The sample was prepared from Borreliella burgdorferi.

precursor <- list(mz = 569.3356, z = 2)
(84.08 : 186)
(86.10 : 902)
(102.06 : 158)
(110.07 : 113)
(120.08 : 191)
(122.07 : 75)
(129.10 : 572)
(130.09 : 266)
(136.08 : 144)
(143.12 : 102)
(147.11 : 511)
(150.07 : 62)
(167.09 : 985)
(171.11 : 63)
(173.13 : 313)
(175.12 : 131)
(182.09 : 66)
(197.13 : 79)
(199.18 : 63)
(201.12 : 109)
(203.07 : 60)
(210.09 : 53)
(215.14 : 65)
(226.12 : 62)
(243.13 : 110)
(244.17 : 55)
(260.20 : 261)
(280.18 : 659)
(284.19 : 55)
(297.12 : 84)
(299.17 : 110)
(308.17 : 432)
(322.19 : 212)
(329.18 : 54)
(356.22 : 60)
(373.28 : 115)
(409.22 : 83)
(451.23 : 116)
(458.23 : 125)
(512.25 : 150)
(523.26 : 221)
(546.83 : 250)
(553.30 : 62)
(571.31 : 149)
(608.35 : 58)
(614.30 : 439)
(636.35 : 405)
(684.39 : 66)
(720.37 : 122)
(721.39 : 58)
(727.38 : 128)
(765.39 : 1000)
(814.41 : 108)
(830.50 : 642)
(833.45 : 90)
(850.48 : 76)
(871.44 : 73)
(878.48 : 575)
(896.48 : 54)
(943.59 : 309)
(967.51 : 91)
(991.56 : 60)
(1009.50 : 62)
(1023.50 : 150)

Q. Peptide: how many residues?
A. The peptide has 9 residues.

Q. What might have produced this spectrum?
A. KIDS(ph)LKLIK (0.95)

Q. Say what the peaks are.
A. 84.08 (imm K-NH3), 86.10 (imm L/I), 129.10 (y1-H2O), 130.09 (y1-NH3), 147.11 (y1), 260.20 (y2), 373.28 (y3), 765.39 (b6), 850.48 (a7), 878.48 (b7), 991.56 (b8)

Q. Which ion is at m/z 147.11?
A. mz=147.11; ion=y1; description=the last residue (K), charge 1+

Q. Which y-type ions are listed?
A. y1, y2 and y3.

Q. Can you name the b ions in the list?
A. b6, b7 and b8.